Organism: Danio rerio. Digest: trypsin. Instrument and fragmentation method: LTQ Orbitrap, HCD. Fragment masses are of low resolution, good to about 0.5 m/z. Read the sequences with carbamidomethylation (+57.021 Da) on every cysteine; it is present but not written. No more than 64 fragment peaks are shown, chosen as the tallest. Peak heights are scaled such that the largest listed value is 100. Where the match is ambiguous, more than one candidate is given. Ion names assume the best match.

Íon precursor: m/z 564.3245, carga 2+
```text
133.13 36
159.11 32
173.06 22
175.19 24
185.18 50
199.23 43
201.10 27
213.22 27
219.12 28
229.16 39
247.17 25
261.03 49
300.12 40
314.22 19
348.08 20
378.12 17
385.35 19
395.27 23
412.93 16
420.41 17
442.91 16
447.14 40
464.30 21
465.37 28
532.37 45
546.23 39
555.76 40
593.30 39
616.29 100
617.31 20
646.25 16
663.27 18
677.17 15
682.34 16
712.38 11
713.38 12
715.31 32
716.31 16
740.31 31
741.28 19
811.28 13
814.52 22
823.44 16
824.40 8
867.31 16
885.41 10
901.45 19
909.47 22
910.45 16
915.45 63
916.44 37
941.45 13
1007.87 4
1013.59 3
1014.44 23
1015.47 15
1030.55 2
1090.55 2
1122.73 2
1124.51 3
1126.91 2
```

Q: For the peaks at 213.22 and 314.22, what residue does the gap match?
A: A gap of 101.00 fits threonine (T), residue mass 101.05.

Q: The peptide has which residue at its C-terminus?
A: Arginine [R].

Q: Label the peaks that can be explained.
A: {"175.19": "y1", "616.29": "y5", "715.31": "y6", "814.52": "y7", "915.45": "y8", "1014.44": "y9", "213.22": "b2", "314.22": "b3", "395.27": "b4-H2O", "185.18": "a2", "385.35": "a4", "617.31": "y5 isotope", "716.31": "y6 isotope", "916.44": "y8 isotope", "1015.47": "y9 isotope"}

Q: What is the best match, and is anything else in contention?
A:
  IVTVVPQDTR (99%)

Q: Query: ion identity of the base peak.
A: m/z 616.29 is identified as y5, representing the last 5 residues (PQDTR), charge 1+.

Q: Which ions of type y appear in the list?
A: y1, y5, y6, y7, y8 and y9.

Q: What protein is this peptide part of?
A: Elongator complex protein 1 isoform X1 (elp1, A0AC58H9C1), residues 681 to 690.